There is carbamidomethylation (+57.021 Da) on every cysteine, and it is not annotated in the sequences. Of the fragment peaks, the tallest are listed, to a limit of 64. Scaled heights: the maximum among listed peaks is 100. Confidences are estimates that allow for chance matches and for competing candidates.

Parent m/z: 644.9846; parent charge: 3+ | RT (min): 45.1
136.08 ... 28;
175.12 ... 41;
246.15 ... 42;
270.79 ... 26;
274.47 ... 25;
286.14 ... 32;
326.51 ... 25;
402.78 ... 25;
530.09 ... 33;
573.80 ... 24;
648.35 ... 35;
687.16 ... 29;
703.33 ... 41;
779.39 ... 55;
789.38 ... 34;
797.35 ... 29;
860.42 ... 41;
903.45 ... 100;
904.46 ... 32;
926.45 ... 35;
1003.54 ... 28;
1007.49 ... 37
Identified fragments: imm Y 136.08 | b_6 648.35 | b_7 779.39 | y_6 789.38 | y_7 860.42 | b_8 926.45 | y_8 1007.49
Proposed peptides:
#1 RGLSAYMFFANENREK - fairly high
Calculated mass: 1931.9312 Da | Intensity explained: 33% | Backbone bonds with an ion: 5 of 15 | Protein match: Non-histone chromosomal protein 6 (ASPBRDRAFT_38469, A0A1L9UWR8) | Organism: Aspergillus brasiliensis | Measured neutral mass: 1931.932 Da | Order not fixed by the main ion series: R1-Y6, N11-K16

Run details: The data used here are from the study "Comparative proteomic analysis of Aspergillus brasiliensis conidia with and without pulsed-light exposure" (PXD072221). Organism(s): Aspergillus brasiliensis CBS 101740. Conditions of this sample: strain: CBS 101740; material: conidia; treatment: pulsed light; dose: 1.24 J/cm2. Enzyme used for proteolysis: trypsin. Recorded on Q Exactive HF.